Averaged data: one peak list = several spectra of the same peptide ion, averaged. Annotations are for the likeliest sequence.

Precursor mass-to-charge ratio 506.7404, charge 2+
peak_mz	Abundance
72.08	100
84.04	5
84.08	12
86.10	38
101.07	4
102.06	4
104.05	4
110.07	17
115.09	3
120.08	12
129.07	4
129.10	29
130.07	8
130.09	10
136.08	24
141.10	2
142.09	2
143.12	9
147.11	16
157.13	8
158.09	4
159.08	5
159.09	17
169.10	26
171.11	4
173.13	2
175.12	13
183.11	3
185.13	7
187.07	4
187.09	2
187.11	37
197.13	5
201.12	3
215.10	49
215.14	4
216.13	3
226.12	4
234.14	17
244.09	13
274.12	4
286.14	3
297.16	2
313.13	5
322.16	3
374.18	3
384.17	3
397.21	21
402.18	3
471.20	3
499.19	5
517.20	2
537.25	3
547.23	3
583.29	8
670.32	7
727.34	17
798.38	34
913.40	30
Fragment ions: 72.08 -> Imm-V, 84.08 -> Imm-K-NH3, 101.07 -> AG-CO internal, 129.07 -> AG internal, 129.10 -> y1-H2O, 130.09 -> y1-NH3, 136.08 -> Imm-Y, 147.11 -> y1, 159.08 -> DA-CO internal, 159.09 -> Imm-W, 187.07 -> DA internal, 187.11 -> a2, 215.10 -> b2, 216.13 -> y2-H2O, 234.14 -> y2, 244.09 -> DAG internal, 274.12 -> SW internal, 286.14 -> b3, 397.21 -> y3, 402.18 -> AGSW internal, 583.29 -> y4, 670.32 -> y5, 727.34 -> y6, 798.38 -> y7, 913.40 -> y8
Rank 1: VDAGSWYSK
Est. probability: 0.99
PTMs: none
Formula: C46H65N11O15
Monoisotopic mass: 1011.4662 Da
Source protein: Glycerophosphodiester phosphodiesterase, cytoplasmic (ugpQ, P10908)
Protein positions: 79-87
Species: Escherichia coli
Stretches of unproven order: none

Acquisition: Species: Escherichia coli. Method used for fragmentation: HCD.